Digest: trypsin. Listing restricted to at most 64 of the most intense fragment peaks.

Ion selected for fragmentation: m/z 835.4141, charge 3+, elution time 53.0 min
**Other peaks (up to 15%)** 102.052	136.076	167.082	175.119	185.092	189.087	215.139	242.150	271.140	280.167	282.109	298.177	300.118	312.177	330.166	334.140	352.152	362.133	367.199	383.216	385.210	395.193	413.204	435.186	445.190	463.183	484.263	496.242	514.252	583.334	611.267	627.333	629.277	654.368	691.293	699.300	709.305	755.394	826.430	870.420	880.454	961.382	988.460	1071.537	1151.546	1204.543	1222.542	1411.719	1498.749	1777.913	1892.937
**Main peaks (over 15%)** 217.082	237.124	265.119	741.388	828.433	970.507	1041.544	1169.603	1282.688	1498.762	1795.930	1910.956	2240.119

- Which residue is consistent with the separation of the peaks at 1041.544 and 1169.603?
  Measured gap 128.059 versus residue mass 128.059: a match to glutamine (Q).

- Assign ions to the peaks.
  Imm-Y 136.076, PS-H2O internal 167.082, y1 175.119, PS internal 185.092, SE-CO internal 189.087, SE internal 217.082, a2 237.124, IQ internal 242.150, b2 265.119, QAA internal 271.140, PSL-H2O internal 280.167, DPS-H2O internal 282.109, PSL internal 298.177, DPS internal 300.118, y2 312.177, SEL internal 330.166, b3-H2O 334.140, b3 352.152, y3 383.216, PSLS internal 385.210, LDPS internal 413.204, SELD internal 445.190, b4-H2O 463.183, y4 484.263, PSLSE internal 514.252, y5 583.334, PSLSEI internal 627.333, y6 654.368, b6-H2O 691.293, b6 709.305, y8 828.433, y10 970.507, b9-H2O 988.460, y11 1041.544, y12 1169.603, b11-H2O 1204.543, b11 1222.542, y13 1282.688, y14 1411.719, y15 1498.762, y18-H2O 1777.913, y18 1795.930, y19-H2O 1892.937, y19 1910.956, y22 2240.119

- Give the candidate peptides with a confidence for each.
  TYSELDPSLSEIQAAASSAVTAHR (confidence 99%)

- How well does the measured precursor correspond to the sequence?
  The theoretical m/z is 835.4136, which gives an error of +0.6 ppm.

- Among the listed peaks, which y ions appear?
  y1, y2, y3, y4, y5, y6, y8, y10, y11, y12, y13, y14, y15, y18, y19 and y22.

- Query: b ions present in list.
  b2, b3, b6 and b11.